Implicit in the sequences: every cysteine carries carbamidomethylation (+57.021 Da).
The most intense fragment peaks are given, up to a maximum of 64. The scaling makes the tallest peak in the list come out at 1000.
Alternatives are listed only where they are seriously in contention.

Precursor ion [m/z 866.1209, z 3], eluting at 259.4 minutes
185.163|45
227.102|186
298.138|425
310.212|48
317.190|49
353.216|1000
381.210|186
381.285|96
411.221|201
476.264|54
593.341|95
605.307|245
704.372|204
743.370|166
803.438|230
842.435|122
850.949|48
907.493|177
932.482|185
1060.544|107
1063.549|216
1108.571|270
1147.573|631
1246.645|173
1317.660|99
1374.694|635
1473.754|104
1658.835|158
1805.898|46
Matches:
1) [-17.0265]-QLGVPEALFGQVGAVSQEVVEAMVR | 0.99
Source protein: NMN amidohydrolase (pncC, Q88ME5)
Protein positions: 62-86
Taxon: Pseudomonas putida
Neutral mass: 2595.341 Da
Residues the ladder does not order: Q1-V4, P5-L8, G10-Q11, A22-R25
Assigned peaks:
185.163|45 [n/a]
227.102|186 [int. PE]
298.138|425 [int. PEA]
310.212|48 [n/a]
317.190|49 [n/a]
353.216|1000 [a4]
381.210|186 [b4]
381.285|96 [n/a]
411.221|201 [int. PEAL]
476.264|54 [y4]
593.341|95 [n/a]
605.307|245 [y5]
704.372|204 [y6]
743.370|166 [n/a]
803.438|230 [y7]
842.435|122 [n/a]
850.949|48 [n/a]
907.493|177 [n/a]
932.482|185 [y8]
1060.544|107 [y9]
1063.549|216 [n/a]
1108.571|270 [y21++]
1147.573|631 [y10]
1246.645|173 [y11]
1317.660|99 [y12]
1374.694|635 [y13]
1473.754|104 [y14]
1658.835|158 [y16]
1805.898|46 [y17]

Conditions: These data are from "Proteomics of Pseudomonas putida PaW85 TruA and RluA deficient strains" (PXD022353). The material is from Pseudomonas putida KT2440. Sample details: strain: PaW85 (KT2440 isogenic); material: whole cells; genotype: wild type; medium: M9 glucose + casamino acids; time: mid-log phase. Enzyme used for proteolysis: trypsin. The experiment used LTQ Orbitrap XL as its mass spectrometer.